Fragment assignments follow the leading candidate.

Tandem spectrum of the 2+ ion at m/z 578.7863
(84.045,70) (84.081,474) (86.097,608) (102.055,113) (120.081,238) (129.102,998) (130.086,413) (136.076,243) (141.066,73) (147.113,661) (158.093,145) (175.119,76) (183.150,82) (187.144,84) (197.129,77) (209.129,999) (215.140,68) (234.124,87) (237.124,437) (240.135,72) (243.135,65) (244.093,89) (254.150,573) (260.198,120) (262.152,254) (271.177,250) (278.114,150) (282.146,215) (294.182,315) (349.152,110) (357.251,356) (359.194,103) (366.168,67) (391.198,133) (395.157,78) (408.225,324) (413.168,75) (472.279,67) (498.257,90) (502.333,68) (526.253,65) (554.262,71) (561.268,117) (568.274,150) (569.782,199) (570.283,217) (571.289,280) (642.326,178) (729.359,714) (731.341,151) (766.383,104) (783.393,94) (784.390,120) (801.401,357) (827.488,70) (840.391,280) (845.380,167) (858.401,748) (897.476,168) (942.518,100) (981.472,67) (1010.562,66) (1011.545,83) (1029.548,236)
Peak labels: -
Sequence: not identified
Precursor neutral mass: 1155.558 Da

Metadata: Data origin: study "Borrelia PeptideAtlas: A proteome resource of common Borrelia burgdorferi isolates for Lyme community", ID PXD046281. Source organism: Borreliella burgdorferi. The sample: run type: fraction series; strain: B31-5A4; extract: total proteome, high pH reversed-phase fractionation; fraction: fraction 11.